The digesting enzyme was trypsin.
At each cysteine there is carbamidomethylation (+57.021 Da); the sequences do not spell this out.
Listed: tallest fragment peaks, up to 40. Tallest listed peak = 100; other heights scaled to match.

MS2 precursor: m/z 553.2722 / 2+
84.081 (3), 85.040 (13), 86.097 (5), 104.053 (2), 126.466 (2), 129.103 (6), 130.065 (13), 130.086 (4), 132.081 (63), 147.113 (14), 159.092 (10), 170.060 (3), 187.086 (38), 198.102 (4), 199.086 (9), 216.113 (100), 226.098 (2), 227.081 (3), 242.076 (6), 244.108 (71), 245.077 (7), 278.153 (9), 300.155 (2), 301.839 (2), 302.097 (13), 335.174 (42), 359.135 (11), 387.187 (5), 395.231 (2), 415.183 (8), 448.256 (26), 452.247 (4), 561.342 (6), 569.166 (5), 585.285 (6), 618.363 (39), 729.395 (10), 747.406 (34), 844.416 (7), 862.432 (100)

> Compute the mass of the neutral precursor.
Neutral mass: 1104.530 Da; formula: (m/z − 1.00728) × 2.

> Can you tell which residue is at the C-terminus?
Lysine, symbol K.

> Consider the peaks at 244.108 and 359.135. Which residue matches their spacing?
A gap of 115.027 fits aspartate (D), residue mass 115.027.

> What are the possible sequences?
GWDEGLLGMK, firm, 99%

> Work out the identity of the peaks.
{"imm K-17": 84.081, "imm L/I": 86.097, "imm M": 104.053, "y1-18": 129.103, "y1-17": 130.086, "y1": 147.113, "imm W": 159.092, "a2": 216.113, "b2-18": 226.098, "b2": 244.108, "int. DE": 245.077, "y2": 278.153, "int. EGL": 300.155, "int. DEG": 302.097, "y3": 335.174, "b3": 359.135, "int. DEGL": 415.183, "y4": 448.256, "y5": 561.342, "y6": 618.363, "y7-18": 729.395, "y7": 747.406, "y8-18": 844.416, "y8": 862.432}

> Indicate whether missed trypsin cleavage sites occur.
Zero.

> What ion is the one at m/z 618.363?
It is y6 at m/z 618.363: the last 6 residues (GLLGMK), charge 1+.